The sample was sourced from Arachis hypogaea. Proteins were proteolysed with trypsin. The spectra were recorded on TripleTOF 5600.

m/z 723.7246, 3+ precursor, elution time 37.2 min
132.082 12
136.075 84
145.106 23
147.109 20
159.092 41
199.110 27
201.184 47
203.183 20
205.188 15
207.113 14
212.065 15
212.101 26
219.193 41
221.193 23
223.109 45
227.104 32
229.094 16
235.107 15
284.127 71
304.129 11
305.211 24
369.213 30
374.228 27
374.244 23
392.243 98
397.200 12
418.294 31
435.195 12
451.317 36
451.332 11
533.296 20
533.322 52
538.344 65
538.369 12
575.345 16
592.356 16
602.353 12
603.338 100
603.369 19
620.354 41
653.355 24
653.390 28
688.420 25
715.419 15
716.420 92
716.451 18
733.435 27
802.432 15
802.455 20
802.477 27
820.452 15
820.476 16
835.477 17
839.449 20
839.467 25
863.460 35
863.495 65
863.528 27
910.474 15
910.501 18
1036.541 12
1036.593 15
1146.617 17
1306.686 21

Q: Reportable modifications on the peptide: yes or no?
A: Yes. Reportable: an iTRAQ 8-plex tag on the N-terminus and an iTRAQ 8-plex tag on K14.

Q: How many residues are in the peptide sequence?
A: Residue count: 14.

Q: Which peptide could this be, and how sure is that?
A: (+304.21)-SPNLFPEGLAWDSK(+304.21) [near certain]

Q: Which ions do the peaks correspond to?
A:
451.317 y1
538.344 y2
653.390 y3
839.449 y4
910.501 y5
1306.686 y9
392.243 b1
603.338 b3
716.420 b4
863.495 b5
1146.617 b8
575.345 a3
159.092 immonium W
305.211 whole tag

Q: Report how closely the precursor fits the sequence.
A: Expected m/z 723.7315; deviation -9.6 ppm.